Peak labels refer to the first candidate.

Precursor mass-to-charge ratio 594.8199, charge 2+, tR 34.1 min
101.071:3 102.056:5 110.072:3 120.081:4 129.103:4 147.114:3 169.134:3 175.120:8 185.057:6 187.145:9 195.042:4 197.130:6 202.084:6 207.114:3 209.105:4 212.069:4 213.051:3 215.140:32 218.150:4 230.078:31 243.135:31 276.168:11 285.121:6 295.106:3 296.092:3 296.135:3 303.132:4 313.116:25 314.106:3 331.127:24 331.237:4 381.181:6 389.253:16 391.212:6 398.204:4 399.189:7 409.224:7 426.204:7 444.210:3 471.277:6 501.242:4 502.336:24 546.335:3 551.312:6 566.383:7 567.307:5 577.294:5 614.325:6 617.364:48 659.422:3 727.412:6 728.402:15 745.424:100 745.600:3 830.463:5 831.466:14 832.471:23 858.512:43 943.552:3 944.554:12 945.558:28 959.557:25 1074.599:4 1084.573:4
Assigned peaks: y(1)+ +R at 175.120, y(2)+ +T at 276.168, y(3)+ +L at 389.253, y(4)+ +I at 502.336, y(5)+ +D at 617.364, y(6)+ +Q at 745.424, y(7)+ +L at 858.512, y(8)+ +T at 959.557, b(2)+ +DN at 230.078, b(3)+ +T at 331.127, b(4)+ +L at 444.210, y(6)-H2O+ at 727.412, y(6)-NH3+ at 728.402, y(8)-H2O++ at 471.277, b(2)-H2O+ at 212.069, b(2)-NH3+ at 213.051, b(3)-H2O+ at 313.116, b(4)-H2O+ at 426.204, a(2)+ at 202.084, a(3)+ at 303.132, TL-CO internal at 187.145, TL-H2O internal at 197.130, TL internal at 215.140, Imm-Q at 101.071
Top hit: DNTLQDILTR
Match confidence: 0.99
PTMs: none
Formula: C49H85N15O19
Matched intensity: 64%
Bond coverage: 8 of 9
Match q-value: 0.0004
Protein: Valine--tRNA ligase (valS, A0A1M6FKP0)
Location: 59-68
Specificity: one end was not made by the enzyme
Order taken from the database: D1-N2

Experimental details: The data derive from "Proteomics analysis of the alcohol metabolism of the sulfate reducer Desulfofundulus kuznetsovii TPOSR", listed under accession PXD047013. This one is from Desulfofundulus sp. TPOSR. The sample: strain: TPOSR (DSM 110707); genome: GCF_011393055.1; material: cells; time: mid-exponential phase. Digestion protease: trypsin. Spectra from Orbitrap Exploris 480, fragmentation method HCD.